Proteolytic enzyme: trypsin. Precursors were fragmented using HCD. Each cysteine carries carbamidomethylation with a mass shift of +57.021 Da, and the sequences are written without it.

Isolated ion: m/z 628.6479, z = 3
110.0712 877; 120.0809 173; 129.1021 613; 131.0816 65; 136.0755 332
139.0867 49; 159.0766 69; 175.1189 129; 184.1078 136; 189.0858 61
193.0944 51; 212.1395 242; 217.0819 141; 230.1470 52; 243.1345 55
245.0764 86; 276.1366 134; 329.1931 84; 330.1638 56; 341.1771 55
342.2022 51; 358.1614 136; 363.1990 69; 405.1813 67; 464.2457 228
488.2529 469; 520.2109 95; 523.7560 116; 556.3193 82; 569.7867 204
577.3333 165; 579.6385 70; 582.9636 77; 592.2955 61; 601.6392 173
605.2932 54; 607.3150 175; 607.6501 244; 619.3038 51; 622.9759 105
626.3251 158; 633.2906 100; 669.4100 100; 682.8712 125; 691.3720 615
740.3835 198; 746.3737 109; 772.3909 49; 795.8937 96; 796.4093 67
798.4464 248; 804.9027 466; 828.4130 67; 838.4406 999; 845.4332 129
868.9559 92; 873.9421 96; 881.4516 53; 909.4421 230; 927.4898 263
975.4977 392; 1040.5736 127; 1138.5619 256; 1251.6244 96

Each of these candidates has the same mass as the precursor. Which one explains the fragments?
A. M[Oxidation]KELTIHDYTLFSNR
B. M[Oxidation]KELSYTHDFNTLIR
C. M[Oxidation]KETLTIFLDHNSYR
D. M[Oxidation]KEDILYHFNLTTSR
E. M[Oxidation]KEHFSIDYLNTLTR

D fits best.

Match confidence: 99%
Peak annotations:
- 110.0712: imm. H
- 120.0809: imm. F
- 136.0755: imm. Y
- 175.1189: y1
- 189.0858: internal TS
- 212.1395: b2-CH4SO
- 217.0819: internal ED-CO
- 245.0764: internal ED
- 276.1366: b2
- 342.2022: internal DIL
- 358.1614: internal EDI
- 363.1990: y3
- 405.1813: b3
- 464.2457: y4
- 488.2529: y8^2+
- 520.2109: b4
- 523.7560: b8^2+
- 569.7867: y9^2+
- 577.3333: y5
- 579.6385: y14^3+
- 605.2932: a5
- 607.3150: p-CH4SO^3+
- 607.6501: p-CH4SO^3+ 13C
- 622.9759: p-NH3^3+
- 626.3251: y10^2+
- 633.2906: b5
- 682.8712: y11^2+
- 691.3720: y6
- 740.3835: y12^2+
- 746.3737: b6
- 795.8937: y13-H2O^2+
- 804.9027: y13^2+
- 838.4406: y7
- 868.9559: y14^2+
- 909.4421: b7
- 975.4977: y8
- 1138.5619: y9